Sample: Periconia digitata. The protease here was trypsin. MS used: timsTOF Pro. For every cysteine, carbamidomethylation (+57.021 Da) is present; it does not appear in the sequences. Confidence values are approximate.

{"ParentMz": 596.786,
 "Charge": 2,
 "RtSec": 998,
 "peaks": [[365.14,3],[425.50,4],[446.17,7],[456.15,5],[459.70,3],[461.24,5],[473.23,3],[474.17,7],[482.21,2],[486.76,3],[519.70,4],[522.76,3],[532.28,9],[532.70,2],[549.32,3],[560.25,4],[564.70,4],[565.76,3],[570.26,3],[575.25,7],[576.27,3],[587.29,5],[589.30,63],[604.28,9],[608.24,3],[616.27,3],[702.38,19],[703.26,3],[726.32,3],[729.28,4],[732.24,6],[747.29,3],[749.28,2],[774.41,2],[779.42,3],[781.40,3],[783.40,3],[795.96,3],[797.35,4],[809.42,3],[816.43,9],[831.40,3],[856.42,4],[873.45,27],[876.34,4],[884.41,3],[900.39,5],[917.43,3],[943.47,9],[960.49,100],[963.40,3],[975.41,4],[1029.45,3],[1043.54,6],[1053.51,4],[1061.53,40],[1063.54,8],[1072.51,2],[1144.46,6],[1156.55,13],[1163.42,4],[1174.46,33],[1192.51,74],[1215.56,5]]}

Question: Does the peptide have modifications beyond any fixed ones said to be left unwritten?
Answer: No, none to report.

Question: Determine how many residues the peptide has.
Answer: A total of 11 residues.

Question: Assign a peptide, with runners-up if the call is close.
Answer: MTSGNIGAWQK
ID confidence: very high, 99%

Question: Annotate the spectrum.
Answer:
  461.24 y3+
  474.17 b5-NH3+
  522.76 y10-NH3++
  532.28 y4+
  589.30 y5+
  604.28 b6+
  702.38 y6+
  816.43 y7+
  856.42 y8-NH3+
  873.45 y8+
  900.39 b9-H2O+
  943.47 y9-NH3+
  960.49 y9+
  1029.45 b10-NH3+
  1043.54 y10-H2O+
  1061.53 y10+

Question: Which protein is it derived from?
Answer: Acetyltransferase component of pyruvate dehydrogenase complex (PDIGIT_LOCUS283, A0A9W4U2Q0), residues 63 to 73.

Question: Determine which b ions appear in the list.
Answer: b6.

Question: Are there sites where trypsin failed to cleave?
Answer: No missed sites.

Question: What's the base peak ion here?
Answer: For m/z 960.49, the assignment is y9+: the last 9 residues (SGNIGAWQK), charge 1+.